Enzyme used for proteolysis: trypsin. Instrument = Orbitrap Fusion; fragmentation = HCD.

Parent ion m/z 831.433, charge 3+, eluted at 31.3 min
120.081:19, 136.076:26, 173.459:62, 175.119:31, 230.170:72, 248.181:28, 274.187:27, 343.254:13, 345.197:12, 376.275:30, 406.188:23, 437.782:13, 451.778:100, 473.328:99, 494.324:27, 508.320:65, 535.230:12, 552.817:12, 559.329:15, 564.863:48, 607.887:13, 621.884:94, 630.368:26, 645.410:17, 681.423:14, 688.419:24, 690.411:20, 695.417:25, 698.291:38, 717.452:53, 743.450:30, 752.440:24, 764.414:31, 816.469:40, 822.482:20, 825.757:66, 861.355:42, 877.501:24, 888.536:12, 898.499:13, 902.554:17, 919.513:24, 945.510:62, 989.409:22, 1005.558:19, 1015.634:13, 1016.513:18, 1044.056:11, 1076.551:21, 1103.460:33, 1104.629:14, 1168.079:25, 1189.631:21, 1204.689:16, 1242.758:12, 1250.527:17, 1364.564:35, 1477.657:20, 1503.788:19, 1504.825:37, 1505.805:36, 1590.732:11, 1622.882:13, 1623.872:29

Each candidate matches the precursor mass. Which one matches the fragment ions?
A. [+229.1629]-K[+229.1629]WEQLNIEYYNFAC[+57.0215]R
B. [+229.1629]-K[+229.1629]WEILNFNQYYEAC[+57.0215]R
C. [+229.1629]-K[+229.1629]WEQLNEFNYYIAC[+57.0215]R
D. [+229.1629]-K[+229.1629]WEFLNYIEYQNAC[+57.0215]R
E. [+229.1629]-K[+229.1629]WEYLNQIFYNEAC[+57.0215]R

Answer: B, [+229.1629]-K[+229.1629]WEILNFNQYYEAC[+57.0215]R. The matched b and y ions number 6 for A, 22 for B, 6 for C, 6 for D and 7 for E.

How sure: 0.99
Peaks accounted for: {"120.081": "Imm-F", "136.076": "Imm-Y", "175.119": "y(1)", "230.170": "whole tag", "406.188": "y(3)", "451.778": "b(3)++", "508.320": "b(4)++", "535.230": "y(4)", "564.863": "b(5)++", "621.884": "b(6)++", "695.417": "b(7)++", "698.291": "y(5)", "752.440": "b(8)++", "816.469": "b(9)++", "825.757": "parent-NH3+++", "861.355": "y(6)", "902.554": "b(3)", "989.409": "y(7)", "1015.634": "b(4)", "1044.056": "b(12)++", "1103.460": "y(8)", "1242.758": "b(6)", "1250.527": "y(9)", "1364.564": "y(10)", "1477.657": "y(11)", "1590.732": "y(12)"}